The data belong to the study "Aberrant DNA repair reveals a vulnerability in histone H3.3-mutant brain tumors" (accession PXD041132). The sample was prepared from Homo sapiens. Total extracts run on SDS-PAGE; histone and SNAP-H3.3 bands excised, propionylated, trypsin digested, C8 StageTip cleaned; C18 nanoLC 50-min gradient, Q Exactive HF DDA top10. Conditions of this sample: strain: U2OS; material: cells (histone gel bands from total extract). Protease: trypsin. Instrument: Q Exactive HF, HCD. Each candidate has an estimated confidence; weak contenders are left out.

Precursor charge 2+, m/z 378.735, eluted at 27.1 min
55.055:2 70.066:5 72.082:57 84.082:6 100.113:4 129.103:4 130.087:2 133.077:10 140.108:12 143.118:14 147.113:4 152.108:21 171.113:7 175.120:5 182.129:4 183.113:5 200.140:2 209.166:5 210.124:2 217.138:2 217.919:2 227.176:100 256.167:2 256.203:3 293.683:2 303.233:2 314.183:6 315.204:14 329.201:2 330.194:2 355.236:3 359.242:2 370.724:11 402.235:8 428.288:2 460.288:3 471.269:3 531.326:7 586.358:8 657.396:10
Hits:
1. VAK(prop)SPAK [probable, 90%]
Intensity explained: 41%; Bond coverage: 5 of 6; Source protein: Histone H1.1 (H1-1, Q02539); Position in protein: 180-186; Protein's organism: Homo sapiens; Measured neutral mass: 755.455 Da; Order not fixed by the main ion series: P5-A6
Fragment annotation:
* 147.113 = y1
* 315.204 = y3
* 402.235 = y4
* 586.358 = y5
* 293.683 = y5++
* 657.396 = y6
* 329.201 = y6++
* 171.113 = b2
* 355.236 = b3
* 129.103 = y1-H2O
* 130.087 = y1-NH3
* 200.140 = y2-H2O
* 143.118 = a2
* 70.066 = imm. P
* 72.082 = imm. V
* 84.082 = imm. K-NH3